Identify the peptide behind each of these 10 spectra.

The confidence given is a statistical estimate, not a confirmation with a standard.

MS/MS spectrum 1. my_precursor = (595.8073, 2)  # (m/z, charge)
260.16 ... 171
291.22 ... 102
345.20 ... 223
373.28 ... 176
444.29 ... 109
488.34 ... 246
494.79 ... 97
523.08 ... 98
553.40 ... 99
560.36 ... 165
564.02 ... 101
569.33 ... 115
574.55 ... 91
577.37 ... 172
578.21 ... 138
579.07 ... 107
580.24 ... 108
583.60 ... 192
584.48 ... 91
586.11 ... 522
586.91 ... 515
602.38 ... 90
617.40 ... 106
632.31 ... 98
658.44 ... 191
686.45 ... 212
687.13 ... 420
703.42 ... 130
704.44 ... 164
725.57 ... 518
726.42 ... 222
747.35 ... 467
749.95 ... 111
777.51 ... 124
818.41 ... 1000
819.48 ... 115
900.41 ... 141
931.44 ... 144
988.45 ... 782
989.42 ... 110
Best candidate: SGDLAVC[Carbamidomethyl]LLDK
Confidence: 0.90
Close rivals: none found
Fragment matches:
- 818.41: y7+
- 747.35: y6+
- 488.34: y4+
- 345.20: a4+
- 373.28: b4+
- 260.16: b3+
- 931.44: y8+
- 703.42: b7+
- 819.48: y7+ M+1
- 444.29: b5+

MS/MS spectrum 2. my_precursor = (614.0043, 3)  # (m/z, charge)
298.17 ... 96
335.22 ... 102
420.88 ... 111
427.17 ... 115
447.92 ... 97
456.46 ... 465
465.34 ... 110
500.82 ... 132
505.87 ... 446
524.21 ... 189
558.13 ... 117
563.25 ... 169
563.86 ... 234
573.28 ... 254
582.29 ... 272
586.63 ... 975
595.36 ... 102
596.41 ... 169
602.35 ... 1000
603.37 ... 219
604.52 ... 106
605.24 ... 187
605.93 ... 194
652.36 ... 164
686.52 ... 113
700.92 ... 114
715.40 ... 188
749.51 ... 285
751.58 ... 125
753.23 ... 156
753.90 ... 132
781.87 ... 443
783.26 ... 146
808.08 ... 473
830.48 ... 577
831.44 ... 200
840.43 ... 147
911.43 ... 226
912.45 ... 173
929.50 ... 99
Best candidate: KGC[Carbamidomethyl]NLPGIAVDLPAVSTK
Confidence: 0.90
Close rivals: none found
Fragment matches:
- 602.35: y6+
- 830.48: y8+
- 456.46: b9++
- 505.87: b10++
- 573.28: b5+
- 911.43: b9+
- 603.37: y6+ M+1
- 831.44: y8+ M+1
- 715.40: y7+
- 563.25: b11++
- 652.36: b6-H2O+
- 840.43: b8+
- 500.82: y10++
- 753.90: b15++
- 420.88: b8++
- 465.34: y9++
- 335.22: y3+
- 929.50: y9+

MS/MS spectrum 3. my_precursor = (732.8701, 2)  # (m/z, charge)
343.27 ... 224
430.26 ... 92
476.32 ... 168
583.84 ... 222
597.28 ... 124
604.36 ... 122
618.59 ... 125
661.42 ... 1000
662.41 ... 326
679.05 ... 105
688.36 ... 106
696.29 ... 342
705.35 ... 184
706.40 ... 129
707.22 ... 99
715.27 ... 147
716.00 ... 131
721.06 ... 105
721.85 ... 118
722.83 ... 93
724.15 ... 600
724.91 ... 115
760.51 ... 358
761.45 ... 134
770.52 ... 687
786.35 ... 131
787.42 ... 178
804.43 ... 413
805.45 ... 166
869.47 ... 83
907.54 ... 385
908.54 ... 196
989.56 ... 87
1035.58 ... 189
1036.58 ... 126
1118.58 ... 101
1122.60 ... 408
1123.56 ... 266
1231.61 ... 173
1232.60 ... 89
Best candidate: NDLSQFVGQELSK
Confidence: 0.99
Close rivals: none found
Fragment matches:
- 661.42: y6+
- 724.15: precursor-H2O++
- 804.43: b7+
- 1122.60: y10+
- 907.54: y8+
- 760.51: y7+
- 662.41: y6+ M+1
- 1123.56: y10+ M+1
- 343.27: b3+
- 908.54: y8+ M+1
- 1035.58: y9+
- 705.35: b6+
- 787.42: b7-NH3+
- 1231.61: b11+
- 476.32: y4+
- 805.45: b7+ M+1
- 761.45: y7+ M+1
- 786.35: b7-H2O+
- 1036.58: y9+ M+1
- 618.59: y11++
- 604.36: y5+
- 688.36: b6-NH3+
- 1118.58: b10+
- 430.26: b4+
- 1232.60: b11+ M+1
- 989.56: b9+

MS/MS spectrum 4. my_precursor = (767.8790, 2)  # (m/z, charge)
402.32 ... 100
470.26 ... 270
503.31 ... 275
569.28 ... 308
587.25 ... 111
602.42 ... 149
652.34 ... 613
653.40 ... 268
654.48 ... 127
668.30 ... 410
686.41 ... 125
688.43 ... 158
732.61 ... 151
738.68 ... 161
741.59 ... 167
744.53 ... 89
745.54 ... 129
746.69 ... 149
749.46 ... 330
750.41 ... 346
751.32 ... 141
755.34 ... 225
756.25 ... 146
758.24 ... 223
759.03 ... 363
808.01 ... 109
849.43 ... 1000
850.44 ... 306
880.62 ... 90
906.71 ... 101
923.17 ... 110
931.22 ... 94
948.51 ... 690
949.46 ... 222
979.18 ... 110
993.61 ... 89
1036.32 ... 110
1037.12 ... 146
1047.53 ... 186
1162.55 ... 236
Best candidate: EGSVDVVSC[Carbamidomethyl]VTNLR
Confidence: 0.99
Close rivals: none found
Fragment matches:
- 849.43: y7+
- 948.51: y8+
- 668.30: b7-H2O+
- 759.03: precursor-H2O++
- 569.28: b6-H2O+
- 850.44: y7+ M+1
- 503.31: y4+
- 470.26: b5-H2O+
- 1162.55: y10+
- 755.34: b8-H2O+
- 949.46: y8+ M+1
- 1047.53: y9+
- 602.42: y5+
- 686.41: b7+
- 587.25: b6+
- 402.32: y3+

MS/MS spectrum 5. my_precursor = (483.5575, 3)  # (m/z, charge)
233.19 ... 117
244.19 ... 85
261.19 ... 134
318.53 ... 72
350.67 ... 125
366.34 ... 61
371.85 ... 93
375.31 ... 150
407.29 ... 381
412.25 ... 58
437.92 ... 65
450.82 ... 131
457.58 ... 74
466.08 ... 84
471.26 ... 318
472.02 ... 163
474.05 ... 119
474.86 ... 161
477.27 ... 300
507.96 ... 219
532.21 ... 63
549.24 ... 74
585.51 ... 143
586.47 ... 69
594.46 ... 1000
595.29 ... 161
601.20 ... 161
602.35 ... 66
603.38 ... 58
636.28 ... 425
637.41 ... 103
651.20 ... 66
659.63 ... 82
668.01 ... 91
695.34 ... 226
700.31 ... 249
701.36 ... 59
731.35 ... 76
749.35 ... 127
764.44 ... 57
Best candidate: HEGYNVLSDVC[Carbamidomethyl]R
Confidence: 0.99
Close rivals: none found
Fragment matches:
- 636.28: y5+
- 407.29: b7++
- 700.31: b6+
- 601.20: b5+
- 375.31: y6++
- 450.82: b8++
- 749.35: y6+
- 350.67: b6++
- 637.41: y5+ M+1
- 244.19: b4++
- 731.35: y6-H2O+
- 549.24: y4+
- 602.35: b5+ M+1
- 532.21: y4-NH3+
- 366.34: y6-H2O++
- 701.36: b6+ M+1

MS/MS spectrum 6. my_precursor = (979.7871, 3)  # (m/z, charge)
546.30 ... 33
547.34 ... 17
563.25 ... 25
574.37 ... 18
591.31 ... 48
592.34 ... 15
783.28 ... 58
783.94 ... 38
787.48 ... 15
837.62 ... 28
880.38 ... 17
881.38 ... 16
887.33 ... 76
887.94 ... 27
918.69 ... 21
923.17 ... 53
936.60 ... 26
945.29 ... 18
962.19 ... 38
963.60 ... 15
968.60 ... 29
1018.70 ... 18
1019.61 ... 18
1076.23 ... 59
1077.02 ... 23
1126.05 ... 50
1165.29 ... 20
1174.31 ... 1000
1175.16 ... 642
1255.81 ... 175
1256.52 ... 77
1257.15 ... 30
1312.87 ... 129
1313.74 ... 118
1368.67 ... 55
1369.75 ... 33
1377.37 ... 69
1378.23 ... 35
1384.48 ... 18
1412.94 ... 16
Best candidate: LAENYPVDLYYLMDLSNSMADDKEK
Confidence: 0.90
Close rivals: none found
Fragment matches:
- 1174.31: y20++
- 1255.81: y21++
- 1312.87: y22++
- 1377.37: y23++
- 1076.23: y18++
- 783.28: y20+++
- 591.31: b5+
- 962.19: y16++
- 837.62: y21+++
- 918.69: y23+++
- 592.34: b5+ M+1

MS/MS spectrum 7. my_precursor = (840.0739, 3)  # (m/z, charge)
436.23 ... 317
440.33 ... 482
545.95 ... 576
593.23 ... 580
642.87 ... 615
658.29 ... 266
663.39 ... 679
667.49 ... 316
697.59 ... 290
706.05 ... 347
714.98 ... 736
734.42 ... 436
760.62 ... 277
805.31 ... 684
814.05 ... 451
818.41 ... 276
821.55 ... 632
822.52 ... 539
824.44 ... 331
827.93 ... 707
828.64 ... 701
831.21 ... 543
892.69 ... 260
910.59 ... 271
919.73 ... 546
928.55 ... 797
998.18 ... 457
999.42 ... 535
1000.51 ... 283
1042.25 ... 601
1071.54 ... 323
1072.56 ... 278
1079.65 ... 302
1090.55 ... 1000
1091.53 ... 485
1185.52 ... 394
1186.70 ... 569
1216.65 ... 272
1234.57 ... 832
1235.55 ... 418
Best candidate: DFSHGTLGLAWVGSPTASAGGIC[Carbamidomethyl]EK
Confidence: 0.90
Close rivals: none found
Fragment matches:
- 1090.55: y11+
- 1234.57: y13+
- 928.55: b9+ or b19++
- 714.98: b14++
- 663.39: y6+
- 821.55: y8+
- 642.87: b12++
- 1042.25: b22++
- 1186.70: b24++
- 999.42: b10+
- 1091.53: y11+ M+1
- 814.05: b16++
- 734.42: y7+
- 1235.55: y13+ M+1
- 1185.52: b11+
- 436.23: y3+
- 667.49: y14++
- 1000.51: b10+ M+1
- 760.62: y15++
- 1216.65: y13-H2O+
- 910.59: b9-H2O+
- 658.29: y14-H2O++
- 892.69: y9+ or b18++

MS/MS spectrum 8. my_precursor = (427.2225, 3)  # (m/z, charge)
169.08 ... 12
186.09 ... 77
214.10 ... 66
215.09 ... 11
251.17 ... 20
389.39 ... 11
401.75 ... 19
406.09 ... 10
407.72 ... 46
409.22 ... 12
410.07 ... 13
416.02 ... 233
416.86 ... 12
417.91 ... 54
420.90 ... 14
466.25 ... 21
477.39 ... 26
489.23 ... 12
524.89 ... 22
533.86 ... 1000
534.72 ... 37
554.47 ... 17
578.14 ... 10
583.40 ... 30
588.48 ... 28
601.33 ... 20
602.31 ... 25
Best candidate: NVIKDDEGVYK
Confidence: 0.99
Close rivals: none found
Fragment matches:
- 533.86: y9++
- 186.09: a2+
- 214.10: b2+
- 407.72: b7++
- 583.40: y10++
- 524.89: y9-H2O++
- 466.25: y4+

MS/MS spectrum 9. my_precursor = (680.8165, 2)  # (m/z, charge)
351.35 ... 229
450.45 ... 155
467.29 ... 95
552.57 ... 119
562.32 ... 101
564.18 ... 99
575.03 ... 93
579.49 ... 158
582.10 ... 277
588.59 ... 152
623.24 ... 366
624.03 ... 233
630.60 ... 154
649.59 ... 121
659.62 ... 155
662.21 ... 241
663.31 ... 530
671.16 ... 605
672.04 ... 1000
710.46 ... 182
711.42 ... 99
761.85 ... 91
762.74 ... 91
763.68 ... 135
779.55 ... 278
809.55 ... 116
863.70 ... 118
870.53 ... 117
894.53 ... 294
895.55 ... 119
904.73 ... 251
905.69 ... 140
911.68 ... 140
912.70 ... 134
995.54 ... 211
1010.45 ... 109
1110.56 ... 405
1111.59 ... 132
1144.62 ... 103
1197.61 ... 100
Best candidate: YSDTDVTEVFGK
Confidence: 0.99
Close rivals: none found
Fragment matches:
- 672.04: precursor-H2O++
- 663.31: b6-H2O+
- 1110.56: y10+
- 894.53: y8+
- 779.55: y7+
- 582.10: b5+
- 351.35: y3+
- 995.54: y9+
- 579.49: y5+
- 450.45: y4+
- 1111.59: y10+ M+1
- 895.55: y8+ M+1
- 1010.45: b9+
- 562.32: y5-NH3+
- 1197.61: y11+
- 564.18: b5-H2O+
- 467.29: b4+

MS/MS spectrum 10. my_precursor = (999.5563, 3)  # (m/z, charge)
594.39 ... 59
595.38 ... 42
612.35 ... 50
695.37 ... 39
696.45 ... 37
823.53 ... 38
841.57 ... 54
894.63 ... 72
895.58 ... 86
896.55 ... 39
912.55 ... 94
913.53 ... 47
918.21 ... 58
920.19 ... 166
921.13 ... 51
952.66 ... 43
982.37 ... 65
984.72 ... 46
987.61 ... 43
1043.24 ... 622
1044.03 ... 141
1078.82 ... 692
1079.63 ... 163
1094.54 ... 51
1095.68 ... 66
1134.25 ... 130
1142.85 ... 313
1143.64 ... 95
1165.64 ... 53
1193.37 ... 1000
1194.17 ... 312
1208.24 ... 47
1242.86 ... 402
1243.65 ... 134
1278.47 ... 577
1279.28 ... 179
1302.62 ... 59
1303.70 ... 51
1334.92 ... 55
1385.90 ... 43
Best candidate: LNTIAVTQAVFPVVAAVHAAAYAIDETLK
Confidence: 0.90
Close rivals: none found
Fragment matches:
- 1193.37: y23++
- 1078.82: y21++
- 1043.24: y20++
- 1278.47: y25++
- 1242.86: y24++
- 1142.85: y22++
- 920.19: y18++
- 912.55: b9+
- 895.58: b9-NH3+
- 894.63: b9-H2O+
- 1095.68: b22-H2O++
- 594.39: b6-H2O+
- 1302.62: y12+
- 1334.92: y26++
- 841.57: b8+
- 1165.64: y11+
- 1303.70: y12+ M+1
- 1094.54: y10+
- 612.35: b6+
- 913.53: b9+ M+1
- 984.72: y19-H2O++
- 987.61: b20++
- 896.55: b9-NH3+ M+1
- 695.37: b7-H2O+
- 823.53: b8-H2O+

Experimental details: Origin (species): Magallana gigas. Enzyme: trypsin. Fragment tolerance: 0.5 m/z.